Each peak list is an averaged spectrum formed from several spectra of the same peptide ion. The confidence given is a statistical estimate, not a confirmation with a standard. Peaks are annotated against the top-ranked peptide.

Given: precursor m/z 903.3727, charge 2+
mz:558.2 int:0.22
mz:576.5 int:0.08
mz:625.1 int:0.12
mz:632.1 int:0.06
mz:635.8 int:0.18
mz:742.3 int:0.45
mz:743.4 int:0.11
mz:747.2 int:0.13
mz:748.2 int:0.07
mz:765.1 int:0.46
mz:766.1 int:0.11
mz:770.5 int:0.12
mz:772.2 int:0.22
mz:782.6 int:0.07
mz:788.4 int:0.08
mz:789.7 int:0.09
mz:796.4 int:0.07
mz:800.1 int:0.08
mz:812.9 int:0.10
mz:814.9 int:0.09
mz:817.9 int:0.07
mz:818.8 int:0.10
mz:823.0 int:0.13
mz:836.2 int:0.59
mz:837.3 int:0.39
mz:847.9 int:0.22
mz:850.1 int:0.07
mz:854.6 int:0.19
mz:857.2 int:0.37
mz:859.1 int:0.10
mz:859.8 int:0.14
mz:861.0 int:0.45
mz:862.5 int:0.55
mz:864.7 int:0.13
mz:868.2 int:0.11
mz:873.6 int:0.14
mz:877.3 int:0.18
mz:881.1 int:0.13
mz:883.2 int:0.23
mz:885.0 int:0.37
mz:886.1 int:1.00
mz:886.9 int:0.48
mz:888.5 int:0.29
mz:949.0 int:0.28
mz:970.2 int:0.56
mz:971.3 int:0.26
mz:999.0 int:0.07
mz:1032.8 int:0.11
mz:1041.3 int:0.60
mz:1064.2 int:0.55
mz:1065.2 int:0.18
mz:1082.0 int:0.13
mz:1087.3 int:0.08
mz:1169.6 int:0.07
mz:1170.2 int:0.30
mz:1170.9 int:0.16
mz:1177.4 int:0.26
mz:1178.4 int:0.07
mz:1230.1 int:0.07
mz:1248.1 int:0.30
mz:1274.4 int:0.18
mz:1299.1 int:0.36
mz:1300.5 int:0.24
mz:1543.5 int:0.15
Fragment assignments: 635.8 y5, 765.1 y6 +E, 836.2 y7 +A, 949.0 y8 +L, 1064.2 y9 +D, 1177.4 y10 +L, 1248.1 y11 +A, 558.2 b5, 742.3 b7 +AL, 857.2 b8 +D, 970.2 b9 +L, 1041.3 b10 +A, 1170.2 b11 +E, 1543.5 b14 +EDE, 817.9 y7-H2O, 743.4 b7 iso1, 766.1 y6 iso1, 837.3 y7 iso1, 971.3 b9 iso1, 1065.2 y9 iso1, 1178.4 y10 iso1
Proposed sequence: APC(cam)TQALDLAEEDEED [near certain, 99%]
Modifications: carbamidomethylation on C3
Chemical formula: C72H112N18O34S
Monoisotopic mass: 1804.7309 Da
Backbone bonds with an ion: 8 of 15
Residues whose order the peaks leave open: A1-Q5, E12-E14, E15-D16

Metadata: Sample species: Rattus norvegicus. The experiment used CID for fragmentation. Fragments were measured at unit resolution, so match them within 0.5 m/z.